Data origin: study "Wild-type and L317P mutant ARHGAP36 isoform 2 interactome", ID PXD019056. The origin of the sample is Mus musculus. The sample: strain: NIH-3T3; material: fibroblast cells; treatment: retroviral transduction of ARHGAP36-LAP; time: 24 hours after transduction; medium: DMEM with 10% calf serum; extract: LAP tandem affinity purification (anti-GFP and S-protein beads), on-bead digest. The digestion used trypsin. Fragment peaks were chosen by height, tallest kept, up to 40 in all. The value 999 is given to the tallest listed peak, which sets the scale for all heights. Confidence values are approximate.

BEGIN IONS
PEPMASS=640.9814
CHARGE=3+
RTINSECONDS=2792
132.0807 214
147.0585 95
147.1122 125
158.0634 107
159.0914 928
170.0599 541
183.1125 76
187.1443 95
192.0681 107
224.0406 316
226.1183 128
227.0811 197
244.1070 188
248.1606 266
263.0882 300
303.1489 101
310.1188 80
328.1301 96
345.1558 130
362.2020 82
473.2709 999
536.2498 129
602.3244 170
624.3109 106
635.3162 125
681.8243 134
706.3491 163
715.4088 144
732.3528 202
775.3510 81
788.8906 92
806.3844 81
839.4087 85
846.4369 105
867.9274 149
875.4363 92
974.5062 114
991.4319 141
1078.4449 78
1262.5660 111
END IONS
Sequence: WGTLTDC[Propionamide]VVMRDPQTK
Chance of being right: 99%
Not ruled out: none
Modified residues: propionamide on C7; Formula: C82H133N23O26S2; Precursor neutral mass: 1919.922 Da; Residues whose order the peaks leave open: C7-V8, M10-D12, P13-Q14
Interpreted peaks: {"147.1122": "y_1", "159.0914": "W immonium", "226.1183": "PQ internal", "244.1070": "b_2", "248.1606": "y_2", "345.1558": "b_3", "473.2709": "y_4", "624.3109": "y_10^2", "681.8243": "y_11^2", "732.3528": "y_12^2", "788.8906": "y_13^2", "839.4087": "y_14^2", "867.9274": "y_15^2", "875.4363": "y_7", "974.5062": "y_8"}